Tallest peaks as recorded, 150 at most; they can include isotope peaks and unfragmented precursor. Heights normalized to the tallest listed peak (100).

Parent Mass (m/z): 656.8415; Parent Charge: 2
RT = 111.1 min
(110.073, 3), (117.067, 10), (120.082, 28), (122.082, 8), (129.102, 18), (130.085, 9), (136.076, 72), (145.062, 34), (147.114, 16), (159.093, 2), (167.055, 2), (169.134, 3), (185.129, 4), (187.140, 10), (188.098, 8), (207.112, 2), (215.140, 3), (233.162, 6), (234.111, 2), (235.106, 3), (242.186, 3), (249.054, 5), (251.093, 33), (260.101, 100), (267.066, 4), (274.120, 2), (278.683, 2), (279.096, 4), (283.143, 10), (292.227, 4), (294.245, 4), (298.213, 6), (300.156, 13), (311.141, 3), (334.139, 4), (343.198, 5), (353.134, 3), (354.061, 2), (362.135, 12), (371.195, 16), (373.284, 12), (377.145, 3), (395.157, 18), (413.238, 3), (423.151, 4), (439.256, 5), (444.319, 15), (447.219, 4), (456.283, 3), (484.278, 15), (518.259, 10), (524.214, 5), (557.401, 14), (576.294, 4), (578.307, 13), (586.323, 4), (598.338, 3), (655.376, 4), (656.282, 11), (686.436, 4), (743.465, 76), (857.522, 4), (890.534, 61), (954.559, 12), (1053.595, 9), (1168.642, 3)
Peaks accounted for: y7 = 743.47, imm(Y) = 136.08, y8 = 890.53, b2 = 145.06, imm(F) = 120.08, y1-H2O = 129.10, a4 = 395.16, y1 = 147.11, GELA internal = 371.20, y4 = 444.32, y5 = 557.40, GEL internal = 300.16, y3 = 373.28, YF-CO internal = 283.14, a2 = 117.07, y1-NH3 = 130.09, y9 = 1053.60, LAL internal = 298.21, y10-NH3 2+ = 576.29, DY internal = 279.10, FGE internal = 334.14, LA internal = 185.13, y6 = 686.44, b4 = 423.15, YF internal = 311.14, y10 = 1168.64, y2-H2O = 242.19
Call: SGDYFGELALLK
Chance of being right: 0.99
Could also be: none
Modified residues: none
Monoisotopic mass: 1311.6711 Da
Explained intensity: 59%
Bond coverage: 9 of 11
Residues whose order the peaks leave open: S1-G2

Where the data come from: Sampled organism(s): Paramecium tetraurelia. The sample: material: whole-cell extract; time: beginning of sexual cycle (meiosis); medium: WGP medium, then starved; extract: anti-FLAG immunoprecipitate. Proteins were cut into peptides with trypsin. The instrument was Q Exactive.